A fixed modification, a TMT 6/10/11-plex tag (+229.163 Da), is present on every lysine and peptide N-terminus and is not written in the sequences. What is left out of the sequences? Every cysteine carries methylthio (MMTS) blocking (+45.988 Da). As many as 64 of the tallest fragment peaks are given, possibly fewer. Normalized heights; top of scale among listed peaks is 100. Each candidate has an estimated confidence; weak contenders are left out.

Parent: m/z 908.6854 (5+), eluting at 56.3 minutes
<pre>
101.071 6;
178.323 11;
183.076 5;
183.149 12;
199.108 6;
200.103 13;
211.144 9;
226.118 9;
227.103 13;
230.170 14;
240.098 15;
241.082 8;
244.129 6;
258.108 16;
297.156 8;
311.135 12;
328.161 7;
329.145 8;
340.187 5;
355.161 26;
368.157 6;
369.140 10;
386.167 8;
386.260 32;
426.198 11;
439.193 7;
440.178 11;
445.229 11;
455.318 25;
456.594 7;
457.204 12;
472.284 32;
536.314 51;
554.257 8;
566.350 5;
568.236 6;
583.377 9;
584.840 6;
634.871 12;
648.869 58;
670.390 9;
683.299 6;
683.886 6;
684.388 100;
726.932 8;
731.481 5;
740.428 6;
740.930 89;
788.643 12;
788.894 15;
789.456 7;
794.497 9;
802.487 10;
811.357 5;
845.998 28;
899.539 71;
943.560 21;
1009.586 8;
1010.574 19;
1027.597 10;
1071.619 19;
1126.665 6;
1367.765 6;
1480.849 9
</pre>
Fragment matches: y(4) at 445.23; y(5) at 802.49; y(6) at 899.54; y(7) at 1027.60; y(8) at 1126.67; b(3) at 731.48; b(5) at 943.56; b(5)^2 at 472.28; b(6) at 1071.62; b(6)^2 at 536.31; b(7)^2 at 584.84; b(8)^2 at 648.87; b(9) at 1367.77; b(9)^2 at 684.39; b(10) at 1480.85; b(10)^2 at 740.93; b(11)^2 at 789.46; b(12)^2 at 846.00; y(7)-18 at 1009.59; y(7)-17 at 1010.57; int(LP-28) at 183.15; int(PE-28) at 199.11; int(QA) at 200.10; int(LP) at 211.14; int(QP) at 226.12; int(PE) at 227.10; int(EQ-18) at 240.10; int(EQ) at 258.11; int(PQA) at 297.16; int(EQA-18) at 311.14; int(QAQ) at 328.16; int(EQA) at 329.15; int(LPE) at 340.19; int(PEQ) at 355.16; int(QEQ-18) at 368.16; int(QEQ) at 386.17; int(PEQA) at 426.20; int(PK) at 455.32; int(EQAQ) at 457.20; int(PEQAQ) at 554.26; int(QPK) at 583.38; int(PEQAQE) at 683.30; int(PKPLE) at 794.50; immonium Q at 101.07; tag ion at 230.17
Peptide candidates:
#1 KGSPDQPQALPLPEQAQEQAQEQAQEQVQPKPLES: 90%
Molecular formula: C188[13C]12H323N50[15N]3O66 | Share of listed intensity explained: 82% | Bond coverage: 14 of 34 | Protein match: Apolipoprotein A-IV (Apoa4, P06728) | Position in protein: 361-395

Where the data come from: The sample was prepared from Mus musculus. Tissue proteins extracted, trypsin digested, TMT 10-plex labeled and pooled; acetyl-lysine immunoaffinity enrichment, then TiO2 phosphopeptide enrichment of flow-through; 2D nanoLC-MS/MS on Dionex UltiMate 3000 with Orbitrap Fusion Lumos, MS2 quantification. The sample: strain: C57BL/6J; material: quadriceps muscle; extract: TiO2 phosphopeptide enrichment (acetyl-lysine flow-through); sex: male; mixed groups: young, aged, aged + Corylin, pooled reference. Digestion of the proteins employed trypsin. Run on Orbitrap Fusion Lumos.